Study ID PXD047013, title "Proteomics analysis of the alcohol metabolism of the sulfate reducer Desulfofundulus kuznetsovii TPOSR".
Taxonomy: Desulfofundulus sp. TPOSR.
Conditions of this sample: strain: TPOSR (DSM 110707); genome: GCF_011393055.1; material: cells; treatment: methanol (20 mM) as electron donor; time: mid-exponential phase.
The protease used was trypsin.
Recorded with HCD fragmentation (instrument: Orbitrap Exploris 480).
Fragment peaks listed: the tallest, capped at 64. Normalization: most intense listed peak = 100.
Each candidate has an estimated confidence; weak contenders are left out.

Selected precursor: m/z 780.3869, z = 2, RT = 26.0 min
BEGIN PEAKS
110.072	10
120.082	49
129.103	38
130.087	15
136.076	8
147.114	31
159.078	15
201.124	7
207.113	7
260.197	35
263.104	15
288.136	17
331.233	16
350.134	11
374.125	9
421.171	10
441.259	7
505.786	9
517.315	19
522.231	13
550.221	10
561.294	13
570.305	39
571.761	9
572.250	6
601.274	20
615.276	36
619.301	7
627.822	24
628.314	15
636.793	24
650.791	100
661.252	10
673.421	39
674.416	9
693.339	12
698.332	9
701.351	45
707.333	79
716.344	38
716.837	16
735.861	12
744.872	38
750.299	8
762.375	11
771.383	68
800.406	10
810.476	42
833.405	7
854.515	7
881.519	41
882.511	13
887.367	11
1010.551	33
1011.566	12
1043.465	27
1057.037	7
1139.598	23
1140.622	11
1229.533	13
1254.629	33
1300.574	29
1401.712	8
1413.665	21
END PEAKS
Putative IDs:
#1 ASFDEEAHRWALK, probability 99%
Mods: none
Chemical formula: C70H102N20O21
Calculated mass: 1558.7528 Da
Precursor mass error: +4.1 ppm
Share of listed intensity explained: 81%
Bonds covered: 12 of 12
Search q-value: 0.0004
Peptide ends: one end was not made by the enzyme
Stretches of unproven order: none
Peak labels: 110.072 is imm. H, 120.082 is imm. F, 129.103 is y1-H2O, 130.087 is y1-NH3, 147.114 is y1, 159.078 is b2, 260.197 is y2, 263.104 is FD internal, 288.136 is b3-H2O, 331.233 is y3, 350.134 is SFD internal, 421.171 is b4, 441.259 is y7²⁺, 505.786 is y8²⁺, 517.315 is y4, 522.231 is b9²⁺, 550.221 is b5, 561.294 is y9-H2O²⁺, 570.305 is y9²⁺, 615.276 is b10²⁺, 619.301 is y10-NH3²⁺, 627.822 is y10²⁺, 650.791 is b11²⁺, 661.252 is b6-H2O, 673.421 is y5, 698.332 is b12-H2O²⁺, 701.351 is y11²⁺, 707.333 is b12²⁺, 735.861 is y12-H2O²⁺, 744.872 is y12²⁺, 750.299 is b7, 771.383 is p-H2O²⁺, 810.476 is y6, 881.519 is y7, 887.367 is b8, 1010.551 is y8, 1043.465 is b9, 1139.598 is y9, 1229.533 is b10, 1254.629 is y10, 1300.574 is b11, 1401.712 is y11, 1413.665 is b12